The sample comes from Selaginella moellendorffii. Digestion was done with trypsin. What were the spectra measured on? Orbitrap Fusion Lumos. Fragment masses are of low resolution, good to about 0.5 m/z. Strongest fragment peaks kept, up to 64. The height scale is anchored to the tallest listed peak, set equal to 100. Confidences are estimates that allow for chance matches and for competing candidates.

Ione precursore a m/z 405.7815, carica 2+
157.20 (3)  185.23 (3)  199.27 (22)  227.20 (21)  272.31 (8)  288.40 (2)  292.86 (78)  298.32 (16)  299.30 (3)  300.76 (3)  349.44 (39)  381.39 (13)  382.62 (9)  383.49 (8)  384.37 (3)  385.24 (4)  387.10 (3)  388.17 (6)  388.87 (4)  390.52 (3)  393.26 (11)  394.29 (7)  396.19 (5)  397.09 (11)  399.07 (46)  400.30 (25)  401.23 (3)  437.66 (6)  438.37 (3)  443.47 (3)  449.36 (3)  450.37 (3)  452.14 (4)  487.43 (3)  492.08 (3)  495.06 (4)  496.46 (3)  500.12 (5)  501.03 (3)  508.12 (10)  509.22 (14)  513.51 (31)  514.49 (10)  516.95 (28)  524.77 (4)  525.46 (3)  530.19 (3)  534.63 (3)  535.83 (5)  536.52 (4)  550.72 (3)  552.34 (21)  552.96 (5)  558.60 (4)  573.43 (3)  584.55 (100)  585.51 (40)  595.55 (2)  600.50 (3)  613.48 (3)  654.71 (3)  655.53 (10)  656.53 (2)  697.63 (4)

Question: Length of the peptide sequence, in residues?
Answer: The peptide has 7 residues.

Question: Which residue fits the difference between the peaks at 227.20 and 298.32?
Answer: For a gap of 71.12, the match is alanine (A), with residue mass 71.04.

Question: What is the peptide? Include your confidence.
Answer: LLAIKPR - 99%

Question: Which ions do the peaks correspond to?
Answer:
mz,ion
157.20,y1-H2O
199.27,a2
227.20,b2
272.31,y2
292.86,y5²⁺
298.32,b3
349.44,y6²⁺
393.26,b4-H2O
397.09,precursor-H2O²⁺
496.46,y4-NH3
513.51,y4
514.49,y4 iso1
584.55,y5
585.51,y5 iso1
697.63,y6

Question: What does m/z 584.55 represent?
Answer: The ion at m/z 584.55 is y5, corresponding to the last 5 residues (AIKPR), charge 1+.

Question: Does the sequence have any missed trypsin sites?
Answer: None present.

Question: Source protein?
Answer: Enoyl reductase (ER) domain-containing protein (SELMODRAFT_76590, D8QS05), residues 126 to 132; it is shared, with other genes numbering 1.